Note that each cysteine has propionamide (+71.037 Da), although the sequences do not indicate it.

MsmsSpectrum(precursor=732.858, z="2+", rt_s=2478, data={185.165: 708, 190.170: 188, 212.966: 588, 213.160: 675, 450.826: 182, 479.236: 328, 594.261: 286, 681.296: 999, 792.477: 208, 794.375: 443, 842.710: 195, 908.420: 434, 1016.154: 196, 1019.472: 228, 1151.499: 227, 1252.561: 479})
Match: LVTDQNISDNW[Trp->Kynurenin]R, probability 0.85
Molecular formula: C61H97N19O23 | Calculated mass: 1463.7005 Da | Backbone bonds with an ion: 7 of 11 | Neutral mass: 1463.701 Da
Identified fragments: 185.165 a2, 213.160 b2, 479.236 y3, 594.261 y4, 681.296 y5, 794.375 y6, 908.420 y7, 1151.499 y9, 1252.561 y10

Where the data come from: Source organism: Bos taurus. Sample details: strain: German Holstein; material: kidney cortex and medulla; medium: total mixed ration, 15% crude protein. For digestion, trypsin was used. Measured on Q Exactive HF.